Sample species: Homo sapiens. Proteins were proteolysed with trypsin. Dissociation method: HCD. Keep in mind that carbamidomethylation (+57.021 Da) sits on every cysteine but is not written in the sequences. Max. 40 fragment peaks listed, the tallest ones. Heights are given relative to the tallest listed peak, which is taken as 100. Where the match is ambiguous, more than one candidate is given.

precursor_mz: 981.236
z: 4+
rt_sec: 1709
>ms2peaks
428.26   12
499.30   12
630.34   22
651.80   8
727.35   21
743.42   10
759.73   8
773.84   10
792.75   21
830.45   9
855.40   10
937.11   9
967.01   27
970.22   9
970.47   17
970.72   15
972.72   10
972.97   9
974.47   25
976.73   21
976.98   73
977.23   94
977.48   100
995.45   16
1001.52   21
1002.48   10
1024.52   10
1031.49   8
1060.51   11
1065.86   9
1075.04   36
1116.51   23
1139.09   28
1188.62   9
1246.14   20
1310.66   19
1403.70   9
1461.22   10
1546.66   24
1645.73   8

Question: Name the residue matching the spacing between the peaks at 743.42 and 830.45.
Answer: The residue mass of serine (S) is 87.03, which matches the gap of 87.03.

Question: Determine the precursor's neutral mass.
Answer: 3920.915 Da, found by subtracting 1.00728 from the m/z and multiplying the difference by 4.

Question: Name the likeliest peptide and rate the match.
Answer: GGVRGGQDQFNWEDVKTDKQRENYLGNSLMAPVGR
Conf.: confident
Could also be: none found

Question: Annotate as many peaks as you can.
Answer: y4 428.26, y5 499.30, y6 630.34, y7 743.42, y8 830.45, y10 1001.52, y17++ 967.01, y18++ 1024.52, y19++ 1075.04, y20++ 1139.09, y20+++ 759.73, y21++ 1188.62, y21+++ 792.75, y22++ 1246.14, y23++ 1310.66, y24++ 1403.70, y27+++ 1065.86, b8 727.35, b9 855.40, b10 1002.48, b11 1116.51, b12++ 651.80, b14 1546.66, b14++ 773.84, b15 1645.73, b18++ 995.45, b25+++ 974.47, b27+++ 1031.49, b28+++ 1060.51, parent-H2O++++ 976.73, parent-NH3++++ 976.98, parent-NH3++++ isotope 977.23, parent-NH3++++ 2nd isotope 977.48

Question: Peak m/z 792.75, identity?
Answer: m/z 792.75 is assigned as y21+++, that is, the last 21 residues (VKTDKQRENYLGNSLMAPVGR), charge 3+.

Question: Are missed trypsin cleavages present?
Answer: Yes, 4; the enzyme did not cut after R4, K16, K19 and R21.